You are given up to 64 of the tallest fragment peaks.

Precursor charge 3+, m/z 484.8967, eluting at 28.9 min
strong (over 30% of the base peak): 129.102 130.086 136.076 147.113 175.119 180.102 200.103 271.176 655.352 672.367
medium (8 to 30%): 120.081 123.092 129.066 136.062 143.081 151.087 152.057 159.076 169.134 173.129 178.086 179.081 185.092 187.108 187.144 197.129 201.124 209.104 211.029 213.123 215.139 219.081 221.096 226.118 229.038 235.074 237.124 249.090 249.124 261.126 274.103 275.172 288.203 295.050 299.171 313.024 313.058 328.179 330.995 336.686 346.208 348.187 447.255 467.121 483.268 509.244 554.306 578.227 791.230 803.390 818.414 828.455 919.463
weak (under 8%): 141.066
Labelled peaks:
129.10 → y1-H2O
130.09 → y1-NH3
136.08 → Imm-Y
147.11 → y1
197.13 → b2-CH4SO
200.10 → AGA internal
201.12 → y2-NH3
261.13 → b2
274.10 → TGD internal
275.17 → y3
328.18 → y7++
346.21 → y4
483.27 → y5
554.31 → y6
655.35 → y7
818.41 → y8
919.46 → y9
Proposed sequence: LM(ox)TGDTYTAHAGAK
Certainty: 99%
Runners-up: none
Theoretical neutral mass: 1451.6715 Da
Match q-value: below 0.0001
Order not shown by the fragments: L1-M2, T3-D5, G12-A13

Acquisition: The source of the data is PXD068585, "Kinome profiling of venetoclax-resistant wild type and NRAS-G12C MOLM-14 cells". Biological source: Homo sapiens. Conditions of this sample: strain: MOLM-14; material: cells; genotype: NRAS G12C; extract: multiplexed kinase inhibitor bead enrichment. Proteolysis was carried out with trypsin. The mass spectrometer used was Q Exactive HF, with HCD as the fragmentation method.